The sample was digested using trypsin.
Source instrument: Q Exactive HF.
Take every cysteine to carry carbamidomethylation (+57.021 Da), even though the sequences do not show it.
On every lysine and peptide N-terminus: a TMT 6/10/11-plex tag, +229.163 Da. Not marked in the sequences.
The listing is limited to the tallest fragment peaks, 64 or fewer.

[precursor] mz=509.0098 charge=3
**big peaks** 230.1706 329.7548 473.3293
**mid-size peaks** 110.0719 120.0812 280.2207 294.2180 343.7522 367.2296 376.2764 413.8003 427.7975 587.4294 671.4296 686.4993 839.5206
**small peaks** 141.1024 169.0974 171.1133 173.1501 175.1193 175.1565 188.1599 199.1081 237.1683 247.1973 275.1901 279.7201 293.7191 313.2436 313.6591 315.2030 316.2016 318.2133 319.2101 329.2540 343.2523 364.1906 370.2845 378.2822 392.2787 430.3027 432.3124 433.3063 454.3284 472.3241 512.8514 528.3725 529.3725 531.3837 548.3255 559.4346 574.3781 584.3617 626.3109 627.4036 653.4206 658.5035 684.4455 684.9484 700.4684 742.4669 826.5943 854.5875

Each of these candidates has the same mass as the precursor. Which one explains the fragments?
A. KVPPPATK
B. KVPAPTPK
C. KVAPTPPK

KVPAPTPK, labeled B. Looking at matched b and y ions, we get 8 for A, 14 for B and 11 for C.

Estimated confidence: very high, 99%
Fragment annotation:
141.1024,internal-PA-CO
169.0974,internal-PA
171.1133,internal-PT-CO
199.1081,internal-PT
230.1706,whole tag
237.1683,y2++
294.2180,b1++
343.7522,b2++
376.2764,y1
392.2787,b3++
427.7975,b4++
473.3293,y2
559.4346,a1
574.3781,y3
587.4294,b1
653.4206,y4-H2O
658.5035,a2
671.4296,y4
686.4993,b2
742.4669,y5
826.5943,a4
839.5206,y6
854.5875,b4